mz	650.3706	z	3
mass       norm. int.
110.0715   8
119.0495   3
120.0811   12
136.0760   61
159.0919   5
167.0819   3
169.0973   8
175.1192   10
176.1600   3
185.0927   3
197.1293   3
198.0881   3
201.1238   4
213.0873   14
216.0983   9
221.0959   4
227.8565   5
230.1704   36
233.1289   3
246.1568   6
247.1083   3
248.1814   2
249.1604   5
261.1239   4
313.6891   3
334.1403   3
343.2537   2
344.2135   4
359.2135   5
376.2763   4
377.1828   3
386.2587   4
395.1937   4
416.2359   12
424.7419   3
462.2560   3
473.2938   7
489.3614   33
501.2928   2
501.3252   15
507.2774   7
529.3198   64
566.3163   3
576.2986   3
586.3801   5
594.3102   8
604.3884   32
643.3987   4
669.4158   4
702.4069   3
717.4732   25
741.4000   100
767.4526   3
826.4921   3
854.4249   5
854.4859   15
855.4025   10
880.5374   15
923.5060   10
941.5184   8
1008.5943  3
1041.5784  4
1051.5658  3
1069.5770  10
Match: (tmt)-EGLPDLSQYLDK(tmt)L - confident, 99%
Mods: a TMT 6/10/11-plex tag on the N-terminus and a TMT 6/10/11-plex tag on K12
Molecular formula: C83[13C]8H147N17[15N]2O27
Intensity explained: 74%
Backbone bonds with an ion: 10 of 12
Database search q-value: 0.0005
Species: Drosophila melanogaster
Ion assignments: 489.3614 [y(2)]; 604.3884 [y(3)]; 717.4732 [y(4)]; 880.5374 [y(5)]; 1008.5943 [y(6)]; 359.2135 [b(1)]; 416.2359 [b(2)]; 529.3198 [b(3)]; 741.4000 [b(5)]; 854.4859 [b(6)]; 941.5184 [b(7)]; 1069.5770 [b(8)]; 586.3801 [y(3)-H2O]; 923.5060 [b(7)-H2O]; 1051.5658 [b(8)-H2O]; 501.3252 [a(3)]; 826.4921 [a(6)]; 1041.5784 [a(8)]; 185.0927 [internal PD-CO]; 198.0881 [internal SQ-H2O]; 201.1238 [internal LS]; 213.0873 [internal PD]; 216.0983 [internal SQ]; 473.2938 [internal DK(tmt)]; 136.0760 [imm. Y]; 230.1704 [tag ion]

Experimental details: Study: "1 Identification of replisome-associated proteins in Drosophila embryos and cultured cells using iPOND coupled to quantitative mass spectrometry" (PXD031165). Sample: Drosophila melanogaster. Recorded for this sample: extract: iPOND streptavidin pull-down of EdU-labelled nascent chromatin; multiplexed conditions: EdU pulse and thymidine chase replicates. The protein sample was treated with trypsin for digestion. Fragmentation was carried out by HCD.